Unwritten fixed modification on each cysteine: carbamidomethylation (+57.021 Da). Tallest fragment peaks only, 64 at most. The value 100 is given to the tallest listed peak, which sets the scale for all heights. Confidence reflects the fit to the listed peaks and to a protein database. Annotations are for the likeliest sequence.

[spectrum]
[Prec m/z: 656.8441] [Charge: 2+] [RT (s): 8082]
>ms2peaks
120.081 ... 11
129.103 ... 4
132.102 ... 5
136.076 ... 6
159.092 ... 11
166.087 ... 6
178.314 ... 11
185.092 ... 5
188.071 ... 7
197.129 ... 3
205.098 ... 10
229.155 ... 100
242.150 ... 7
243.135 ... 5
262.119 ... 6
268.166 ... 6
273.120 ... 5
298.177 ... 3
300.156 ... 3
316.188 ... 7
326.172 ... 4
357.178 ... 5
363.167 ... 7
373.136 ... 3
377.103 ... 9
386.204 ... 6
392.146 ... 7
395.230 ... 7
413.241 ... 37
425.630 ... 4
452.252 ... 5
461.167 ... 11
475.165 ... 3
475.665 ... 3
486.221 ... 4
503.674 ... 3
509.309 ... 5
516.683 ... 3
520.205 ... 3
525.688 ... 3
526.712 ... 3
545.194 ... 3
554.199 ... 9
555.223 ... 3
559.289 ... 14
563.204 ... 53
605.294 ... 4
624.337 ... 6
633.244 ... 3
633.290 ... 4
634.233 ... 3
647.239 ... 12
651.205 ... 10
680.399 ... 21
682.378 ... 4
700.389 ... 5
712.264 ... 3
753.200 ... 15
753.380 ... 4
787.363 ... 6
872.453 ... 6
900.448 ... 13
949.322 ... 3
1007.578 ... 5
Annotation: 132.102 = y1+ +L, 229.155 = y2+ +P, 316.188 = y3+ +S, 413.241 = y4+ +P, 680.399 = y7+ +PGI, 242.150 = b2+ +LQ, 357.178 = b3+ +D, 486.221 = b4+ +E, 633.290 = b5+ +F, 787.363 = b7+ +PG, 900.448 = b8+ +I, 298.177 = y3-H2O+, 395.230 = y4-H2O+, 605.294 = a5+, 872.453 = a8+, 185.092 = int PS, 268.166 = int PGI, 373.136 = int QDE, 392.146 = int DEF, 452.252 = int PGIPS, 520.205 = int QDEF, 120.081 = F immonium
Possible sequences:
1. LQDEFPGIPSPL (confidence 0.99)
Molecular formula: C61H93N13O19
Explained intensity: 48%
Backbone bonds with an ion: 9 of 11
Protein: Hemopexin (HPX, P02790)

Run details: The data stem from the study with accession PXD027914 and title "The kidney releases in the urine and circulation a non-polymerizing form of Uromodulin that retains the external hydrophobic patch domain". Taxonomy: Homo sapiens. The protease here was chymotrypsin. Fragmented using HCD.